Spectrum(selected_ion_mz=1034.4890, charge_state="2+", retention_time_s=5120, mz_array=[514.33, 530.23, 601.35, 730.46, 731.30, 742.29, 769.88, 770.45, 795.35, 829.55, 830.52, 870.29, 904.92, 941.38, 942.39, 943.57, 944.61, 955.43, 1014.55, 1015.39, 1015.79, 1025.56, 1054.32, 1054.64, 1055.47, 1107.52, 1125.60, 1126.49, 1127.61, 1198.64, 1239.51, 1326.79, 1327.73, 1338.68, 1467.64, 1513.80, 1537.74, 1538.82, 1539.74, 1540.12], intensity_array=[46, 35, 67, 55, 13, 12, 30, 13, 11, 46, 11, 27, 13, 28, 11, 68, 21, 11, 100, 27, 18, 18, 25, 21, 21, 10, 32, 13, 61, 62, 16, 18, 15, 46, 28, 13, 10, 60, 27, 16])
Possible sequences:
#1 VADEDPDGAALANVESPLER (confidence 0.99)
Mods: none
Theoretical neutral mass: 2066.9756 Da
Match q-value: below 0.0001
Precursor neutral mass: 2066.963 Da
Residues whose order the peaks leave open: V1-D5, P6-D7, G8-A9, P17-R20
Matched peaks:
y4: 514.33
y5: 601.35
y6: 730.46
y7: 829.55
y8: 943.57
y9: 1014.55
y10: 1127.61
y11: 1198.64
y13: 1326.79
y15: 1538.82
y15^2+: 769.88
b5: 530.23
b7: 742.29
b9: 870.29
b10: 941.38
b11: 1054.64
b12: 1125.60
b13: 1239.51
b14: 1338.68
b15: 1467.64
b12-H2O: 1107.52
b16-NH3: 1537.74
parent-H2O^2+: 1025.56
y6 iso1: 731.30
y7 iso1: 830.52
b10 iso1: 942.39
y8 iso1: 944.61
y9 iso1: 1015.39
b12 iso1: 1126.49
y13 iso1: 1327.73
y15 iso1: 1539.74

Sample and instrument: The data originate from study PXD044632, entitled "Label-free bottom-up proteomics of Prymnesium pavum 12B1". Source organism: Prymnesium parvum. The sample: strain: 12B1; material: lyophilized cell pellet; extract: tryptic peptides (urea/SDS lysate). Protease for the digest: trypsin. Note that the data were acquired on Orbitrap Fusion with CID fragmentation. The fragment scans are low resolution (about ±0.5 m/z).